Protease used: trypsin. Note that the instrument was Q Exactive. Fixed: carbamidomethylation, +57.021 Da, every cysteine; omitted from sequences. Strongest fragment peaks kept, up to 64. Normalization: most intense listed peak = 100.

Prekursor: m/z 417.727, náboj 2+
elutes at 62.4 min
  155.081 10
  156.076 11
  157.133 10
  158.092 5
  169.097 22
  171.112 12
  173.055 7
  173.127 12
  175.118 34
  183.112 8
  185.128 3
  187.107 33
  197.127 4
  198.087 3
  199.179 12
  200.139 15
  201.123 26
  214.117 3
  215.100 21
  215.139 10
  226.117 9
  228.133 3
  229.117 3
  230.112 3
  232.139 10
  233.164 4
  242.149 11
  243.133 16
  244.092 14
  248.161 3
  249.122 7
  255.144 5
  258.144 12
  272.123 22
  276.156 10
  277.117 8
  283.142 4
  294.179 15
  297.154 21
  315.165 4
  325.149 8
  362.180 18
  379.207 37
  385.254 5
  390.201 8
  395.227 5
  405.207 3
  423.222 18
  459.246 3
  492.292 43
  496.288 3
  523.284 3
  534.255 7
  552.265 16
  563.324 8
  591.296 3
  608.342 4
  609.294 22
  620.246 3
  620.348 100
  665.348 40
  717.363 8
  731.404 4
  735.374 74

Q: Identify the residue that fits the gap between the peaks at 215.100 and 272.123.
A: The spacing comes out at 57.023. That corresponds to glycine (G), residue mass 57.021.

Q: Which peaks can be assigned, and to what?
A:
157.133,int AI-CO
158.092,y1-NH3
173.055,int DG
175.118,y1
185.128,int AI
187.107,a2
215.100,b2
232.139,y2
242.149,int GAI
244.092,int DGA
272.123,b3
325.149,b4-H2O
362.180,y3-NH3
379.207,y3
492.292,y4
563.324,y5
620.348,y6
717.363,y7-H2O
735.374,y7

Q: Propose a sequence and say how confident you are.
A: VDGAIFGR, confident

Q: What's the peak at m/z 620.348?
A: mz=620.348; ion=y6; description=the last 6 residues (GAIFGR), charge 1+